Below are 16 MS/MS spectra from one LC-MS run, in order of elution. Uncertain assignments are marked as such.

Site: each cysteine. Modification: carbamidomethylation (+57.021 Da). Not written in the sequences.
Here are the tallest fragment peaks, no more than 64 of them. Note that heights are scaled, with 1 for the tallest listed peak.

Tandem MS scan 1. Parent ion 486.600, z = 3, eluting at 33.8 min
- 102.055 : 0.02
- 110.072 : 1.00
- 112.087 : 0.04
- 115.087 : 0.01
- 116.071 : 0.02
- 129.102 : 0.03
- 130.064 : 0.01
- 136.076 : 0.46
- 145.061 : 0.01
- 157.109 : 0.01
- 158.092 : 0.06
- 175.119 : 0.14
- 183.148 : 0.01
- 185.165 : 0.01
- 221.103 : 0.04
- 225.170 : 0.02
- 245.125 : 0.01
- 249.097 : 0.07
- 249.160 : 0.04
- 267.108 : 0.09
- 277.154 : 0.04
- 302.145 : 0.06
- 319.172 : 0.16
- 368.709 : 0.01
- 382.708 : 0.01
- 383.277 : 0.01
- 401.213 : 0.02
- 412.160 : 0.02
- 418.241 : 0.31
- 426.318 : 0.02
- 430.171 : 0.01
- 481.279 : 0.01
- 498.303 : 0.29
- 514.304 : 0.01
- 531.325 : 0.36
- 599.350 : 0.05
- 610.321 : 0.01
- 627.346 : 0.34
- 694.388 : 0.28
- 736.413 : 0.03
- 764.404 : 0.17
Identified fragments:
175.119: y_1 +R
319.172: y_3 +GS
418.241: y_4 +V
531.325: y_5 +L
694.388: y_6 +Y
383.277: b_3 +RLI
498.303: b_4 +D
627.346: b_5 +E
764.404: b_6 +H
382.708: b_6++
157.109: y_1-H2O
158.092: y_1-NH3
245.125: y_2-NH3
302.145: y_3-NH3
401.213: y_4-NH3
481.279: b_4-NH3
610.321: b_5-NH3
599.350: a_5
736.413: a_6
145.061: GS internal
249.097: EH-H2O internal
249.160: YL-CO internal
267.108: EH internal
277.154: YL internal
412.160: EHY-H2O internal
430.171: EHY internal
102.055: imm(E)
110.072: imm(H)
112.087: imm(R-NH3)
136.076: imm(Y)
Proposed sequence: RLIDEHYLVGSR
Probability: 0.70
Runners-up: RLLDEHYLVGSR 0.30

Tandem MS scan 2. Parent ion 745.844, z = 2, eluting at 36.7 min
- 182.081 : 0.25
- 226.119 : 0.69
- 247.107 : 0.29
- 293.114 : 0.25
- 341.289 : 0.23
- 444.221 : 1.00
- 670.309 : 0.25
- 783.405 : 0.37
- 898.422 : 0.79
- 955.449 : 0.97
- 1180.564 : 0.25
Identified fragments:
182.081: y_1 +Y
444.221: b_4
670.309: b_6 +PE
783.405: b_7 +L
898.422: b_8 +D
955.449: b_9 +G
1180.564: b_11 +PQ
293.114: y_2-H2O
226.119: PQ internal
Proposed sequence: RSAEPELDGPQEY
Probability: 0.99

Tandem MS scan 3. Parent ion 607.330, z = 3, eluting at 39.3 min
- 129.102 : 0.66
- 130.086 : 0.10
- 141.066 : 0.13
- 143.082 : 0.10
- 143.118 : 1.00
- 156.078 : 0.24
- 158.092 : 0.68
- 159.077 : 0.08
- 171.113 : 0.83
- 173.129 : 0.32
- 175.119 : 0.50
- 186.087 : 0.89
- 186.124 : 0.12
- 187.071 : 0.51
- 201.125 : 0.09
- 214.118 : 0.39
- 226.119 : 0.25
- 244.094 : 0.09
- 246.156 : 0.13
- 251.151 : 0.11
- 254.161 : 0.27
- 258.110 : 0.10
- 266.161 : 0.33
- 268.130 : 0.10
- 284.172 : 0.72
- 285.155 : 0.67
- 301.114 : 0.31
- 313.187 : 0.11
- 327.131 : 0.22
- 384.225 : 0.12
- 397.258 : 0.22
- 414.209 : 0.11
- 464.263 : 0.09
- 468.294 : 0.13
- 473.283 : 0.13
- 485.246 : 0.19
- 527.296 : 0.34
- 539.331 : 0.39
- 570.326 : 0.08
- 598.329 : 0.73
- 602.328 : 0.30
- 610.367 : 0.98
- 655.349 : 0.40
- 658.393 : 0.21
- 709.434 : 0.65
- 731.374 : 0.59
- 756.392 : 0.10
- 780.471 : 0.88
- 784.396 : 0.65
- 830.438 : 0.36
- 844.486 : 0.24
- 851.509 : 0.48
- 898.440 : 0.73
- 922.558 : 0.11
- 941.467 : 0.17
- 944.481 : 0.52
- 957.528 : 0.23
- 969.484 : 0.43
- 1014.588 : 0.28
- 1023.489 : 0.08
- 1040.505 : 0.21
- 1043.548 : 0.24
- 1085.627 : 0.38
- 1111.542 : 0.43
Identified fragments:
284.172: y_2 +HK
397.258: y_3 +L
468.294: y_4 +A
539.331: y_5 +A
610.367: y_6 +A
709.434: y_7 +V
780.471: y_8 +A
851.509: y_9 +A
922.558: y_10 +A
414.209: b_4
527.296: b_5 +L
598.329: b_6 +A
655.349: b_7 +G
784.396: b_8 +E
898.440: b_9 +N
969.484: b_10 +A
485.246: b_10++
1040.505: b_11 +A
1111.542: b_12 +A
129.102: y_1-H2O
130.086: y_1-NH3
266.161: y_2-H2O
1023.489: b_11-NH3
143.082: AA internal
143.118: AV-CO internal
158.092: NA-CO internal
159.077: GE-CO internal
171.113: AV internal
186.087: NA internal
187.071: GE internal
214.118: AAA internal
244.094: EN internal
251.151: LH internal
258.110: AGE internal
301.114: GEN internal
313.187: AAAV internal
Proposed sequence: RAGELAGENAAAVAAALHK
Probability: 0.99

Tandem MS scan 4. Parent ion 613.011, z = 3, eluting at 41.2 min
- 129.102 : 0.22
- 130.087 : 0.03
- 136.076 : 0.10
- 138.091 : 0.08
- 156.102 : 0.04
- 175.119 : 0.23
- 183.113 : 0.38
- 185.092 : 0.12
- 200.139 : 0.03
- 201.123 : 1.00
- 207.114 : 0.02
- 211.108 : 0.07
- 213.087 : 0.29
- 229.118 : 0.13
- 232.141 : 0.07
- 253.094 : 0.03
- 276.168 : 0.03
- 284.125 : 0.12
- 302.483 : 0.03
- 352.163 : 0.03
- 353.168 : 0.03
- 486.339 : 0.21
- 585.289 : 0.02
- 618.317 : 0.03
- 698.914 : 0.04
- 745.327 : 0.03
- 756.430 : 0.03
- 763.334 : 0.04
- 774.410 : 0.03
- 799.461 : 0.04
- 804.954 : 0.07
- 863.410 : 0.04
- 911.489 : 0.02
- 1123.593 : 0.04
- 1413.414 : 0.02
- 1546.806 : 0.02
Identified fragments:
175.119: y_1 +R
486.339: y_4 +VLV
799.461: y_7 +PTD
698.914: y_12++
756.430: y_13++ +D
804.954: y_14++ +P
229.118: b_2 +EV
211.108: b_2-H2O
1546.806: b_14-NH3
201.123: a_2
185.092: PD-CO internal
200.139: AK internal
213.087: PD internal
284.125: PDA internal
Proposed sequence: EVPDAKIERPTDVLVR
Probability: 0.90

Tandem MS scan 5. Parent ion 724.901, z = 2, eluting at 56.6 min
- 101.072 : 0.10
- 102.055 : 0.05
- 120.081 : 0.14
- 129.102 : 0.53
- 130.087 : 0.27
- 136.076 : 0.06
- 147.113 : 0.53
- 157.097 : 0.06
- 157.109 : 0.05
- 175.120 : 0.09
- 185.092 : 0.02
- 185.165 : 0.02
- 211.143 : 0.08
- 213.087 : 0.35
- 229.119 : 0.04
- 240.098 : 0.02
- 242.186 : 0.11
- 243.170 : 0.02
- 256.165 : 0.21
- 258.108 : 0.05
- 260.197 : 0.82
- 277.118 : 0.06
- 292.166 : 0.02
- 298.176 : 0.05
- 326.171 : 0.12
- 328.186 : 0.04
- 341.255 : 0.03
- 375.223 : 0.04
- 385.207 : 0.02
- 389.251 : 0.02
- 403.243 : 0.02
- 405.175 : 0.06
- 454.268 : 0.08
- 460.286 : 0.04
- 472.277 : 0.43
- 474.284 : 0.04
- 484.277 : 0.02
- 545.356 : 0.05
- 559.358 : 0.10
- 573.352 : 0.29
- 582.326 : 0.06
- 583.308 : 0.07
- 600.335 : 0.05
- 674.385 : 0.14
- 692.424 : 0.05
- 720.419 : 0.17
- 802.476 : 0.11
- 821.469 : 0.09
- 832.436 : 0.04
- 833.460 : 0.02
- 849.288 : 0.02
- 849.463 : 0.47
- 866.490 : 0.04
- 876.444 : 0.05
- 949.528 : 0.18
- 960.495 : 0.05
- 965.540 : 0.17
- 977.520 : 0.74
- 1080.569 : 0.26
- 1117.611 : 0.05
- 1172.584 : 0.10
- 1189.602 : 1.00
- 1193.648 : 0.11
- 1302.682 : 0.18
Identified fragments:
147.113: y_1 +K
260.197: y_2 +L
375.223: y_3 +D
472.277: y_4 +P
600.335: y_5 +Q
876.444: y_7 +FE
403.243: b_3 +RVF
474.284: b_4 +A
573.352: b_5 +V
720.419: b_6 +F
849.463: b_7 +E
977.520: b_8 +Q
1189.602: b_10 +PD
1302.682: b_11 +L
129.102: y_1-H2O
130.087: y_1-NH3
242.186: y_2-H2O
243.170: y_2-NH3
454.268: y_4-H2O
582.326: y_5-H2O
583.308: y_5-NH3
832.436: b_7-NH3
960.495: b_8-NH3
1172.584: b_10-NH3
545.356: a_5
692.424: a_6
821.469: a_7
949.528: a_8
185.092: PD-CO internal
213.087: PD internal
229.119: DL internal
240.098: EQ-H2O internal
258.108: EQ internal
277.118: FE internal
326.171: PDL internal
405.175: FEQ internal
101.072: imm(Q)
102.055: imm(E)
120.081: imm(F)
Proposed sequence: RVFAVFEQPDLK
Probability: 0.99
Probably mixed in: VGVIDYKDVATLR [z=2] - b_2 157.097, y_1 175.120, b_3 256.165, y_3 389.251, y_4 460.286, b_5 484.277, y_5 559.358, y_6 674.385, y_7 802.476, y_8 965.540, y_9 1080.569, y_10 1193.648

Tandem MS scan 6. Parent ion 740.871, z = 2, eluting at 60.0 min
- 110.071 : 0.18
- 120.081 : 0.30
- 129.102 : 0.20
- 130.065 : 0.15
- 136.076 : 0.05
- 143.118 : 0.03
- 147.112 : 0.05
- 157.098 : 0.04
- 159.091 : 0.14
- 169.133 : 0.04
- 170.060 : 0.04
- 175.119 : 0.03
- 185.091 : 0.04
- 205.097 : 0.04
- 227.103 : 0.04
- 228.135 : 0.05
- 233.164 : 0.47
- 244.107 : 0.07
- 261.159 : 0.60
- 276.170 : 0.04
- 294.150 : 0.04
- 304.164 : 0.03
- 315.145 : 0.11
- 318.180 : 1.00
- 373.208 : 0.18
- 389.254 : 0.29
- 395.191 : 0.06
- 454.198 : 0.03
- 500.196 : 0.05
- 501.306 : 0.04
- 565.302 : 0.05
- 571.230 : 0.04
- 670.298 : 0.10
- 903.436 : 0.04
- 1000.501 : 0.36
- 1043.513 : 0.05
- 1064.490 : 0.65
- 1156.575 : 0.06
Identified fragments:
147.112: y_1 +K
294.150: y_2 +M(ox)
395.191: y_3 +T
565.302: y_5 +AV
1064.490: y_10
261.159: b_2 +IF
318.180: b_3 +G
129.102: y_1-H2O
903.436: y_9-CH4SO
1156.575: y_12-CH4SO
233.164: a_2
157.098: GV internal
185.091: PS internal
205.097: FG internal
304.164: FGV internal
500.196: PSEAD internal
571.230: PSEADA internal
120.081: imm(F)
Proposed sequence: IFGVPSEADAVTM(ox)K
Probability: 0.99

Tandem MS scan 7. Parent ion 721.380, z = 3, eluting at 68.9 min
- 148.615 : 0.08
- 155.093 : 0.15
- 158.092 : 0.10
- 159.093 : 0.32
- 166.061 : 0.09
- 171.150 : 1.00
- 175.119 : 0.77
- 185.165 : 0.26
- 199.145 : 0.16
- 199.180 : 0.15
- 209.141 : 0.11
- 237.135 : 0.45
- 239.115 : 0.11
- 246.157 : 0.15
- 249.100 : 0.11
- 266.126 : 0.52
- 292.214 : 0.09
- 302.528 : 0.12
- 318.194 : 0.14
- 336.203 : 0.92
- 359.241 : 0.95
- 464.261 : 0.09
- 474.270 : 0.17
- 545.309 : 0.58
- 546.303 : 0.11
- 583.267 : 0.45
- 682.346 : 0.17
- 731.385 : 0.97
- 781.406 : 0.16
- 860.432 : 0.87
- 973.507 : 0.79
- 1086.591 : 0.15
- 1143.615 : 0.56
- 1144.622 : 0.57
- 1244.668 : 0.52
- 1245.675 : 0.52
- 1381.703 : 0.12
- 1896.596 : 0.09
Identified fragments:
175.119: y_1 +R
246.157: y_2 +A
359.241: y_3 +I
474.270: y_4 +D
545.309: y_5 +A
731.385: y_6 +W
860.432: y_7 +E
973.507: y_8 +L
1086.591: y_9 +L
1143.615: y_10 +G
1244.668: y_11 +T
1381.703: y_12 +H
199.145: b_2 +VV
336.203: b_3 +H
464.261: b_4 +Q
682.346: b_6 +SM
781.406: b_7 +V
158.092: y_1-NH3
318.194: b_3-H2O
171.150: a_2
209.141: VH-CO internal
237.135: VH internal
239.115: HT internal
266.126: HQ internal
159.093: imm(W)
1144.622: y_10 13C
1245.675: y_11 13C
Proposed sequence: VVHQSMVHTGLLEWADIAR
Probability: 0.99

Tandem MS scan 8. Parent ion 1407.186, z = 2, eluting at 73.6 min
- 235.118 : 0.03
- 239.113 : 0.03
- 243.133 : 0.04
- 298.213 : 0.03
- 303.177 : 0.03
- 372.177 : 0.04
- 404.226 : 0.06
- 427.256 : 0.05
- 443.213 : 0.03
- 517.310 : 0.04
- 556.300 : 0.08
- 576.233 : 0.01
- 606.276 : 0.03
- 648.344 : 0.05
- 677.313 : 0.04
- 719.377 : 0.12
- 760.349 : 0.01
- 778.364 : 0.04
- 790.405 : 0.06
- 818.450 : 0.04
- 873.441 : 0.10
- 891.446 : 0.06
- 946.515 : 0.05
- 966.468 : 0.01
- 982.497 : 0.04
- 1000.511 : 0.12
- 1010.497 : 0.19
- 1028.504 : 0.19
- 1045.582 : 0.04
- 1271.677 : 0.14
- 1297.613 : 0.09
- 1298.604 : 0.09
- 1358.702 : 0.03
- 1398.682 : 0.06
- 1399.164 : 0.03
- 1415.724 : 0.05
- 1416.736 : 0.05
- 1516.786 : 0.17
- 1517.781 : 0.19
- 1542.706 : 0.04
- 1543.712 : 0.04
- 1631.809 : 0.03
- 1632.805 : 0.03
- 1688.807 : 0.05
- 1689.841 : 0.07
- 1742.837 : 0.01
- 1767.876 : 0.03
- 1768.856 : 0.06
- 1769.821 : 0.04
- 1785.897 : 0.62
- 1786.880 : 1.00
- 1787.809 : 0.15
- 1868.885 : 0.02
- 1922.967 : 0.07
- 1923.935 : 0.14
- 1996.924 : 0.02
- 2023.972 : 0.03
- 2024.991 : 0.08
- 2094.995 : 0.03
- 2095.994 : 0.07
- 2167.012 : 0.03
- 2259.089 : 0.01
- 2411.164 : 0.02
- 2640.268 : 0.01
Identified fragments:
303.177: y_2 +QR
404.226: y_3 +T
517.310: y_4 +L
648.344: y_5 +M
719.377: y_6 +A
818.450: y_7 +V
946.515: y_8 +Q
1045.582: y_9 +V
1271.677: y_11 +PE
1358.702: y_12 +S
1415.724: y_13 +G
1516.786: y_14 +T
1631.809: y_15 +D
1688.807: y_16 +G
1785.897: y_17 +P
1922.967: y_18 +H
2023.972: y_19 +T
298.213: b_3 +AII
427.256: b_4 +E
556.300: b_5 +E
790.405: b_7 +YA
891.446: b_8 +T
1028.504: b_9 +H
1297.613: b_12 +PGD
1542.706: b_15 +TGS
2094.995: b_20
1767.876: y_17-H2O
1768.856: y_17-NH3
873.441: b_8-H2O
1010.497: b_9-H2O
1000.511: a_9
1398.682: parent-NH3++
235.118: HP internal
239.113: TH internal
243.133: IE internal
372.177: IEE internal
1416.736: y_13 13C
1517.781: y_14 13C
1543.712: b_15 13C
1632.805: y_15 13C
Proposed sequence: AIIEEYATHPGDTGSPEVQVAMLTQR
Probability: 0.90

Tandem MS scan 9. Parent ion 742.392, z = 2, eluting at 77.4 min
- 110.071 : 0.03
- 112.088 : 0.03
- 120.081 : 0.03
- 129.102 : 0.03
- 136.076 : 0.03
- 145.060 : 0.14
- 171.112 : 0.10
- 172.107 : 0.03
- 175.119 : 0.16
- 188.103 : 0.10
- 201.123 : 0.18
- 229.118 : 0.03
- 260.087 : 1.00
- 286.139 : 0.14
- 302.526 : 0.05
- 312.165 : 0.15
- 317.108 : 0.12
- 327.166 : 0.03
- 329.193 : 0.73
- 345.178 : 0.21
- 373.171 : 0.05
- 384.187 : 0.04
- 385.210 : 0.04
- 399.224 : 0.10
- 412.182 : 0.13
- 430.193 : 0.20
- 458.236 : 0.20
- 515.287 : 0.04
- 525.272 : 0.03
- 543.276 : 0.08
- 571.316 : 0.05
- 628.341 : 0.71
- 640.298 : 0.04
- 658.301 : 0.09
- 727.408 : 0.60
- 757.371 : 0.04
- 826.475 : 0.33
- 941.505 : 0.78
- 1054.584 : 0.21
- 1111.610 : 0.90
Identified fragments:
175.119: y_1 +R
329.193: y_3 +PG
458.236: y_4 +E
571.316: y_5 +L
628.341: y_6 +G
727.408: y_7 +V
826.475: y_8 +V
941.505: y_9 +D
1054.584: y_10 +L
1111.610: y_11 +G
145.060: b_2 +SG
260.087: b_3 +D
373.171: b_4 +I
430.193: b_5 +G
543.276: b_6 +L
658.301: b_7 +D
757.371: b_8 +V
312.165: y_3-NH3
412.182: b_5-H2O
640.298: b_7-H2O
345.178: a_4
171.112: IG internal
201.123: DI-CO internal
229.118: DI internal
286.139: GDI internal
385.210: GLDV internal
399.224: DIGL internal
112.088: imm(R-NH3)
Proposed sequence: SGDIGLDVVGLEPGR
Probability: 0.99

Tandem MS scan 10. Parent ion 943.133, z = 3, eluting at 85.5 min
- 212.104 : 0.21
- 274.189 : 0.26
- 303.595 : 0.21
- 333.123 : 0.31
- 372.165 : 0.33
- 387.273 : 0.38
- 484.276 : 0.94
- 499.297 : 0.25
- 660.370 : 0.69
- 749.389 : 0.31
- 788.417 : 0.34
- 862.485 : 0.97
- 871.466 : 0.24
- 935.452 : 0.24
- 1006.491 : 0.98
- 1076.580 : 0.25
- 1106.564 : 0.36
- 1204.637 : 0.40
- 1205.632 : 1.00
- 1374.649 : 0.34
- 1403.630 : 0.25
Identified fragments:
274.189: y_2 +VR
387.273: y_3 +I
660.370: y_6 +GTD
788.417: y_7 +Q
935.452: y_8 +M(ox)
1006.491: y_9 +A
749.389: b_8
862.485: b_9 +I
1076.580: b_11 +VD
1204.637: b_13 +GA
871.466: y_8-CH4SO
333.123: GQM(ox) internal
372.165: WGQ internal
Proposed sequence: LGLHAADAIVDGAWGQM(ox)VAM(ox)QGTDIVR
Probability: 0.90

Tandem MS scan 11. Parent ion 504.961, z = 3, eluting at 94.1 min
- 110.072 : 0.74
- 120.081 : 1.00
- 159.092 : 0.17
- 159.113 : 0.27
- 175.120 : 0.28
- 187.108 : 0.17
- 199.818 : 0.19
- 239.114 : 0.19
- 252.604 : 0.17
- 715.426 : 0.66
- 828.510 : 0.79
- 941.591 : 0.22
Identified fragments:
175.120: y_1 +R
715.426: y_6
828.510: y_7 +I
941.591: y_8 +L
187.108: b_2 +VS
159.113: a_2
239.114: TH internal
110.072: imm(H)
120.081: imm(F)
159.092: imm(W)
Proposed sequence: VSFTHLIGWALIR
Probability: 0.90

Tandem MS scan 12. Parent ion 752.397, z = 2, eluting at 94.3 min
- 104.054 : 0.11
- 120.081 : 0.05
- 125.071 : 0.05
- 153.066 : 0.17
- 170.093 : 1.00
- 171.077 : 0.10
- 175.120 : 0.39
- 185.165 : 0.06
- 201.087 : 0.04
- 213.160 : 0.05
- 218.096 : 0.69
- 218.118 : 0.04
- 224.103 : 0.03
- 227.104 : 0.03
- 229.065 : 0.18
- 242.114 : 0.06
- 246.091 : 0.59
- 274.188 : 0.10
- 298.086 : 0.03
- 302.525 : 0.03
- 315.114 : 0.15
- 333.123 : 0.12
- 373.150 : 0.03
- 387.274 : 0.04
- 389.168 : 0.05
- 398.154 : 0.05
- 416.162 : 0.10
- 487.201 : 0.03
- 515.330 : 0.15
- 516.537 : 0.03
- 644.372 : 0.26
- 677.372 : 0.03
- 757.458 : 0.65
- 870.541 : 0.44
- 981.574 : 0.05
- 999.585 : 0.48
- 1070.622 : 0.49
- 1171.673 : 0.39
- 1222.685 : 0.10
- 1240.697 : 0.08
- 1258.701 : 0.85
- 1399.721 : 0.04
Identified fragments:
175.120: y_1 +R
274.188: y_2 +V
387.274: y_3 +I
515.330: y_4 +Q
644.372: y_5 +E
757.458: y_6 +I
870.541: y_7 +I
999.585: y_8 +E
1070.622: y_9 +A
1171.673: y_10 +T
1258.701: y_11 +S
246.091: b_2 +NM
333.123: b_3 +S
981.574: y_8-H2O
1240.697: y_11-H2O
229.065: b_2-NH3
315.114: b_3-H2O
416.162: b_4-H2O
487.201: b_5-H2O
218.096: a_2
185.165: IV-CO internal
201.087: AE internal
213.160: IV internal
389.168: STAE internal
104.054: imm(M)
Proposed sequence: NMSTAEIIEQIVR
Probability: 0.99

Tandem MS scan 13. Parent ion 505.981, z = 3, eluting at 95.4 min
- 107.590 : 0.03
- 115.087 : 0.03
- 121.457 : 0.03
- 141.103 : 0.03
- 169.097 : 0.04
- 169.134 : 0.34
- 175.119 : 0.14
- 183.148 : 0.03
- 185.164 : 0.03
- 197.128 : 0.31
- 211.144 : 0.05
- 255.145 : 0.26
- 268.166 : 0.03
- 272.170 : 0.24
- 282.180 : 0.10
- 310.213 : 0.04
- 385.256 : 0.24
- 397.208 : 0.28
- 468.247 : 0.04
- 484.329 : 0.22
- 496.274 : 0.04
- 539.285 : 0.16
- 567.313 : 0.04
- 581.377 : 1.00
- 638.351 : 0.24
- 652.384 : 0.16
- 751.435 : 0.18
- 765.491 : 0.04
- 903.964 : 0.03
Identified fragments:
175.119: y_1 +R
272.170: y_2 +P
385.256: y_3 +I
484.329: y_4 +V
581.377: y_5 +P
765.491: y_7 +LA
197.128: b_2 +VP
310.213: b_3 +L
496.274: b_5 +AD
567.313: b_6 +A
638.351: b_7 +A
751.435: b_8 +L
255.145: y_2-NH3
169.134: a_2
141.103: AP-CO internal
169.097: AP internal
183.148: PL-CO internal
211.144: PL internal
268.166: APV internal
282.180: PLA internal
397.208: PLAD internal
468.247: PLADA internal
539.285: PLADAA internal
Proposed sequence: VPLADAALLAPVIPR
Probability: 0.99

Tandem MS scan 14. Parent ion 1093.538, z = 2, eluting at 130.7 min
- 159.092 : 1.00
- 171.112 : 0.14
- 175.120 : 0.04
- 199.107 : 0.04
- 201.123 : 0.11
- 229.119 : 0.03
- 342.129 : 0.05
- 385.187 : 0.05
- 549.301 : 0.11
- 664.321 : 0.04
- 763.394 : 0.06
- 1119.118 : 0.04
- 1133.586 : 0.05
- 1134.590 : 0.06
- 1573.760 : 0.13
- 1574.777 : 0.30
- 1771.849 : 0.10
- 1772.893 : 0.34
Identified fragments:
175.120: y_1 +R
549.301: y_5
664.321: y_6 +D
763.394: y_7 +V
1133.586: y_10 +QEI
1573.760: y_14
1771.849: y_16 +PT
229.119: b_2 +DI
201.123: a_2
171.112: PT-CO internal
199.107: PT internal
342.129: PDE internal
385.187: WPT internal
159.092: imm(W)
1134.590: y_10 13C
Proposed sequence: DIWPTPDEVQEIVDSSISR
Probability: 0.90

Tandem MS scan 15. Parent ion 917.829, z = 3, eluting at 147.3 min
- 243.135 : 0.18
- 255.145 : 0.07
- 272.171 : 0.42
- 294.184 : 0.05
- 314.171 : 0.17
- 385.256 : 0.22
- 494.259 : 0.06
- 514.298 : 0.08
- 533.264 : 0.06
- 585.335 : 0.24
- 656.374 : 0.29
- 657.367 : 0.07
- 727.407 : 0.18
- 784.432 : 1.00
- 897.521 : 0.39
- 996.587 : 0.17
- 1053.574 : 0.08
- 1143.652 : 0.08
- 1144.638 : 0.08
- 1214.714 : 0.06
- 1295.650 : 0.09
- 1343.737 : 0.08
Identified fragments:
272.171: y_2 +PR
385.256: y_3 +L
514.298: y_4 +E
585.335: y_5 +A
656.374: y_6 +A
727.407: y_7 +A
784.432: y_8 +G
897.521: y_9 +L
996.587: y_10 +V
1143.652: y_11 +F
1343.737: y_13 +EA
1053.574: b_12
1295.650: b_15 +NGA
255.145: y_2-NH3
494.259: b_5-H2O
243.135: IE internal
314.171: AIE internal
Proposed sequence: EPIATGAAASLANGAIEAFVLGAAAELPR
Probability: 0.90

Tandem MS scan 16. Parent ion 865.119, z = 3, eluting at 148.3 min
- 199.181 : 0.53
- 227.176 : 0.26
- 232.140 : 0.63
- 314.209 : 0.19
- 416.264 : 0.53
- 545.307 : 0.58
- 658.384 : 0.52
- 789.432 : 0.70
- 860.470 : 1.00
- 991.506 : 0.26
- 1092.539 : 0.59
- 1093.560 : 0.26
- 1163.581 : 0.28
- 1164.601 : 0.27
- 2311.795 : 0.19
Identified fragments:
232.140: y_2 +GR
416.264: y_4 +AI
545.307: y_5 +E
658.384: y_6 +I
789.432: y_7 +M
860.470: y_8 +A
991.506: y_9 +M
1092.539: y_10 +T
1163.581: y_11 +A
227.176: b_2 +LI
314.209: b_3 +S
199.181: a_2
Proposed sequence: LISLGDYVLNGGEVATMAMIEAIGR
Probability: 0.90

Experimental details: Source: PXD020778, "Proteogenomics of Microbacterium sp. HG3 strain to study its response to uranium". The sample derives from Microbacterium sp. The sample: strain: HG3. The protease used was trypsin. The data come from Q Exactive HF.